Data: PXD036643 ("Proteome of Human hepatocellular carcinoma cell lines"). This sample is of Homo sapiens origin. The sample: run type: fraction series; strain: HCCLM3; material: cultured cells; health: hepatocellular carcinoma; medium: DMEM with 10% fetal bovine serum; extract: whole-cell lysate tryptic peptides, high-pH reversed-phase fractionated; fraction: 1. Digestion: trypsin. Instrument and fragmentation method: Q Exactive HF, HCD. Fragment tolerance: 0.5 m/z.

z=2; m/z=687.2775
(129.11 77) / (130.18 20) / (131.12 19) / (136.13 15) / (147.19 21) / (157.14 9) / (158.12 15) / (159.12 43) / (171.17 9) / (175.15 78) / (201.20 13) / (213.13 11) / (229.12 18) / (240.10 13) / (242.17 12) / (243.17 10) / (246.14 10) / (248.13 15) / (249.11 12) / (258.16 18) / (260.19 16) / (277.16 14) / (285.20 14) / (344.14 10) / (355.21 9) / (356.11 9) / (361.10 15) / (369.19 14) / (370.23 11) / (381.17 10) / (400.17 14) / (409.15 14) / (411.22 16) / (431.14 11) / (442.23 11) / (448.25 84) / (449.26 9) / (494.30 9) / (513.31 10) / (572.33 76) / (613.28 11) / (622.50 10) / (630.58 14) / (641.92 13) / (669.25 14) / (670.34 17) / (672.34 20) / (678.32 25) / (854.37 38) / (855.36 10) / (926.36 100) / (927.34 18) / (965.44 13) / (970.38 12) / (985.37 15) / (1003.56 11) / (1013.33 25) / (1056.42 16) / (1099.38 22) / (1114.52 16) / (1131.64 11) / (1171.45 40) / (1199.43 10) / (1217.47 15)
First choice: SAVENC[Carbamidomethyl]QDSWR with a sodium ion in place of a proton (+21.982 Da) (unlocalised) (fairly confident, 90%)
From protein: 6-phosphogluconate dehydrogenase, decarboxylating (PGD, P52209) | Location: 397-407 | Species: Homo sapiens
Peak identities: {"y1-H2O": 157.14, "y1-NH3": 158.12, "y1": 175.15, "b3-H2O": 240.10, "b3": 258.16, "y2-NH3": 344.14, "y2": 361.10, "a4": 381.17, "b4": 409.15, "y3": 448.25, "y3+i": 449.26, "parent-H2O(2+)": 678.32, "b8": 926.36, "b8+i": 927.34, "y7": 965.44, "a9": 985.37, "b9": 1013.33, "y8-NH3": 1099.38, "a10": 1171.45, "b10": 1199.43}